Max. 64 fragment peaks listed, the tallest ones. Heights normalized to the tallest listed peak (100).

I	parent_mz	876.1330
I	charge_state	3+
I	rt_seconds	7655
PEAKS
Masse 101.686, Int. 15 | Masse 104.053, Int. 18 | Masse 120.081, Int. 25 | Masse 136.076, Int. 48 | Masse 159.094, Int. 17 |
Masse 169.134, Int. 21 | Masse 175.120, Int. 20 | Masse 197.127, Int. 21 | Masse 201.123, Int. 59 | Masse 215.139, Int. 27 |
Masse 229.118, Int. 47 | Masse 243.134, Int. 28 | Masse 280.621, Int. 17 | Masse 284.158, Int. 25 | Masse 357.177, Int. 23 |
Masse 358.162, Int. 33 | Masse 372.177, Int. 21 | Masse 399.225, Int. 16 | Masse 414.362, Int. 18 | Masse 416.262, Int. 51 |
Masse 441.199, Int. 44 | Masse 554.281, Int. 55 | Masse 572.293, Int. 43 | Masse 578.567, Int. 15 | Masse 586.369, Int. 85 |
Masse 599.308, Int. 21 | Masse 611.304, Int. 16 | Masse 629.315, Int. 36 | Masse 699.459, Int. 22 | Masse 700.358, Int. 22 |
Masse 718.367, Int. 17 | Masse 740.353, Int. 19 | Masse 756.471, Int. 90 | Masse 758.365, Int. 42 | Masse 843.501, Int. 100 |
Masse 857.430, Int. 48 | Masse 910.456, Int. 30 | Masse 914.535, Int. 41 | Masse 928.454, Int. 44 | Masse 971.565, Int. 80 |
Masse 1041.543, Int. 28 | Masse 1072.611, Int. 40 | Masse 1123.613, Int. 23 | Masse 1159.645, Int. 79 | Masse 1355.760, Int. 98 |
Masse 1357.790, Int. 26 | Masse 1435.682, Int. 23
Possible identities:
  DLETLGEVALETPVSTGASGLGLGLAR	99%
Calculated mass: 2625.3861 Da | Mass error: -3.4 ppm | Share of listed intensity explained: 80% | Observed mass: 2625.377 Da | Order not shown by the fragments: D1-L2, T4-L5, E11-T12, P13-V14, G22-L23, G24-A26
Peak assignments:
169.13 → int PV-CO
175.12 → y1
197.13 → int PV
201.12 → a2
215.14 → int TL
229.12 → b2
243.13 → int LE
357.18 → int GEVA
358.16 → b3
399.23 → int LGEV
416.26 → y4
441.20 → b4-H2O
554.28 → b5-H2O
572.29 → b5
586.37 → y6
611.30 → b6-H2O
629.32 → b6
699.46 → y7
740.35 → b7-H2O
756.47 → y8
758.37 → b7
843.50 → y9
857.43 → b8
910.46 → b9-H2O
914.54 → y10
928.45 → b9
971.57 → y11
1041.54 → b10
1072.61 → y12
1159.65 → y13
1355.76 → y15

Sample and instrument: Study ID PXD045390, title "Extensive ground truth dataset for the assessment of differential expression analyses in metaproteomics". Protease used: trypsin. MS instrument: Orbitrap Exploris 480 | fragmentation: HCD.